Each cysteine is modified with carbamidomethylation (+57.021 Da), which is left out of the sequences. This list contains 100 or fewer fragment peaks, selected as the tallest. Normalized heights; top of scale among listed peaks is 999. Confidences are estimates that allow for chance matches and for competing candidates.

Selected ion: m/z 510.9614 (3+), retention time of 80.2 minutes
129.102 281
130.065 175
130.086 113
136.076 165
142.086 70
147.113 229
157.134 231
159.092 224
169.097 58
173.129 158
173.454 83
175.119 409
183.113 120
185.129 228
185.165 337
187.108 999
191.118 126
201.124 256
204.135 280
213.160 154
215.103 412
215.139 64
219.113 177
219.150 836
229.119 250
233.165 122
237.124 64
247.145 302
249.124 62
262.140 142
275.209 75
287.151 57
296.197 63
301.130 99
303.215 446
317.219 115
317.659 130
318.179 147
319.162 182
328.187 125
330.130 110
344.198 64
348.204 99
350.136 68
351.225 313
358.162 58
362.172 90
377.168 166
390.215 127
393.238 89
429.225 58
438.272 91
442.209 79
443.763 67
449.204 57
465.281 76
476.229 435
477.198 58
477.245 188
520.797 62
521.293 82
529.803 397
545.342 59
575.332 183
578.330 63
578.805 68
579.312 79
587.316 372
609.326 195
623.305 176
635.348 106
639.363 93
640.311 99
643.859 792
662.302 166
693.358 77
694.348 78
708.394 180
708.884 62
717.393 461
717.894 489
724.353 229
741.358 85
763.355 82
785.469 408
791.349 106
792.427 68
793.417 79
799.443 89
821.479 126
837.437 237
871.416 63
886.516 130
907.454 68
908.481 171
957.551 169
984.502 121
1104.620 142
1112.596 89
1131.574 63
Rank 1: DVIVFATPLHYKK, 99%
Molecular formula: C74H115N17O18
Monoisotopic mass: 1529.8606 Da
Bond coverage: 10 of 12
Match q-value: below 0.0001
Protein match: phosphoribosylglycinamide formyltransferase 1 (purN, D5RFG8)
Position in protein: 29-41
Organism: Fusobacterium nucleatum
Precursor neutral mass: 1529.862 Da
Order not shown by the fragments: D1-V2, P8-L9
Assignments: y1-H2O at 129.102; y1-NH3 at 130.086; imm. Y at 136.076; y1 at 147.113; a2 at 187.108; b2 at 215.103; y2 at 275.209; b3 at 328.187; y6^2 at 393.238; y3 at 438.272; y7^2 at 443.763; y4 at 575.332; y6 at 785.469; y7 at 886.516; y8 at 957.551; y9 at 1104.620
Probably co-isolated: FRGDWETYSWGK/3 at m/z 511.24, with y2 at 204.135; y3 at 390.215; b4 at 476.229; y4 at 477.245; y5 at 640.311; b5 at 662.302; y6 at 741.358; b6 at 791.349

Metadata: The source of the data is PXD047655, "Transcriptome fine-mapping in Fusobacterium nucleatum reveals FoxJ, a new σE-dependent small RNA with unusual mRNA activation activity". Sample organism: Fusobacterium nucleatum subsp. nucleatum ATCC 23726. Conditions of this sample: strain: ATCC 23726; material: cells; genome: NZ_CP028109.1. Protein digestion was performed with trypsin. Acquisition: HCD on Orbitrap Fusion.